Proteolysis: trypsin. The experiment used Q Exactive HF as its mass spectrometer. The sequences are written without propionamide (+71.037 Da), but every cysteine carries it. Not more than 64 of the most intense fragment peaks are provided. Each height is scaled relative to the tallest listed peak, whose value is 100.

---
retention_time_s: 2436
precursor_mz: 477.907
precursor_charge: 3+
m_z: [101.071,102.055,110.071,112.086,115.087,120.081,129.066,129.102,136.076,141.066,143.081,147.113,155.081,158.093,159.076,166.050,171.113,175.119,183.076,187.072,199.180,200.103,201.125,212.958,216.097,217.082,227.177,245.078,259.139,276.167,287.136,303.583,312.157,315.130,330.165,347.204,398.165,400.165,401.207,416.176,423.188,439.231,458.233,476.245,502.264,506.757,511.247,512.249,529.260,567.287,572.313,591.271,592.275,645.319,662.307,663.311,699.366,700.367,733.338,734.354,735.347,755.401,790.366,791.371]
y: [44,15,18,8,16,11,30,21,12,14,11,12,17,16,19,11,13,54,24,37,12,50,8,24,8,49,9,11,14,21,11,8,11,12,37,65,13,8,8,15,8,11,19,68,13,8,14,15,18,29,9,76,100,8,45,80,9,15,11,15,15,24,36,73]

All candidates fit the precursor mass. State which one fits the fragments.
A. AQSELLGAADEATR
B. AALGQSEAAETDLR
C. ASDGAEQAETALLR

The answer is A. Matching the b and y ions to the spectrum gives 13 for A, 3 for B and 2 for C.

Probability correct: 0.99
Ions assigned: 101.071 -> imm. Q, 102.055 -> imm. E, 112.086 -> imm. R-NH3, 158.093 -> y1-NH3, 175.119 -> y1, 183.076 -> b2-NH3, 200.103 -> b2, 259.139 -> a3, 276.167 -> y2, 287.136 -> b3, 312.157 -> int(SEL-H2O), 315.130 -> int(GAAD), 330.165 -> int(SEL), 347.204 -> y3, 398.165 -> b4-H2O, 416.176 -> b4, 458.233 -> y4-H2O, 476.245 -> y4, 511.247 -> b5-H2O, 529.260 -> b5, 591.271 -> y5, 662.307 -> y6, 699.366 -> b7, 733.338 -> y7, 790.366 -> y8